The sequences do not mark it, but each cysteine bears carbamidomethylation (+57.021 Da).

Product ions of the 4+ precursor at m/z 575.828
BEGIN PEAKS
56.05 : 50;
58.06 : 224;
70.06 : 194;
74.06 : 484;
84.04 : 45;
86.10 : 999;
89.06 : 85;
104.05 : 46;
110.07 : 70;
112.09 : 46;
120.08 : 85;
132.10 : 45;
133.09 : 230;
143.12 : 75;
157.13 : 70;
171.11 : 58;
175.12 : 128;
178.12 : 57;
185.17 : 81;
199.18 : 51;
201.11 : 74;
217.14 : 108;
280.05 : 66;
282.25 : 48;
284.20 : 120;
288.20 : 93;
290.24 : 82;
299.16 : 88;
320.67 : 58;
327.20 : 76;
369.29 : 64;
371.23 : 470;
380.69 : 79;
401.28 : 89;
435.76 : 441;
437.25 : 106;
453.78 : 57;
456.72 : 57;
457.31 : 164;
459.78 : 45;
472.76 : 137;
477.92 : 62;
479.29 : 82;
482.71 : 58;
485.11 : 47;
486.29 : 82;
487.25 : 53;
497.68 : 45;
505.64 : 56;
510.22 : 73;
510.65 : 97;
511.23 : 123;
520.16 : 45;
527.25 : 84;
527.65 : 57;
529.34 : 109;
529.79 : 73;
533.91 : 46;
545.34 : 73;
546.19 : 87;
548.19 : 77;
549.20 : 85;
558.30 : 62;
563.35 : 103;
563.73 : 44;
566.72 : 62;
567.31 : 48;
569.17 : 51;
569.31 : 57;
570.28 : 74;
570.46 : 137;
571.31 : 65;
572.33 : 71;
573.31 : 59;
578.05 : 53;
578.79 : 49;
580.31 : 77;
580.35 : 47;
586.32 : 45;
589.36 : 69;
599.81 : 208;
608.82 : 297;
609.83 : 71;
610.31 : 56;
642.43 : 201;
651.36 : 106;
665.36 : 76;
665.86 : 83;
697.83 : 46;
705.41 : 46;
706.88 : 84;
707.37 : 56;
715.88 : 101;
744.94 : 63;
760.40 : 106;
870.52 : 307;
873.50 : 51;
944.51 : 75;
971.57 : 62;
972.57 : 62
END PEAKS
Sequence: LAHHLGMIAGGTGITPMLQLIR
Certainty: 99%
Also possible: none found
Elemental formula: C102H174N30O26S2
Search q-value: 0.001
Protein match: NADH-cytochrome b5 reductase (CYB5R2, F7DV24)
Taxon: Equus caballus
Neutral mass: 2299.283 Da
Identified fragments: 70.06 = immonium P, 74.06 = immonium T, 84.04 = immonium Q-17, 86.10 = immonium L/I, 104.05 = immonium M, 110.07 = immonium H, 112.09 = immonium R-17, 157.13 = a2, 171.11 = LG internal, 175.12 = y1, 288.20 = y2, 380.69 = b7^2, 401.28 = y3, 435.76 = y7^2, 437.25 = b8^2, 472.76 = b9^2, 486.29 = y8^2, 529.34 = y4, 529.79 = b11^2, 571.31 = b12-18^2, 572.33 = b5, 580.31 = b12^2, 599.81 = b13-18^2, 608.82 = b13^2, 642.43 = y5, 665.36 = b14^2, 705.41 = y14-18^2, 706.88 = b15-18^2, 715.88 = b15^2, 760.40 = b7, 870.52 = y7, 944.51 = b9, 971.57 = y8, 972.57 = y8+i

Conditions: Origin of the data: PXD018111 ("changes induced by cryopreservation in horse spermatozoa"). The sample comes from Equus caballus. Colloid-centrifuged sperm washed in PBS, lysed in urea/thiourea/C7Bz0 buffer, reduced with DTT, alkylated with IAA, trypsin digested; Agilent 1290 UHPLC on AdvanceBio Peptide Mapping column, Agilent 6550 Q-TOF, positive ESI, auto MS/MS. Conditions of this sample: material: spermatozoa; method: UHPLC-Q-TOF MS/MS, positive mode. Protein cleavage by trypsin. Precursors were fragmented using CID.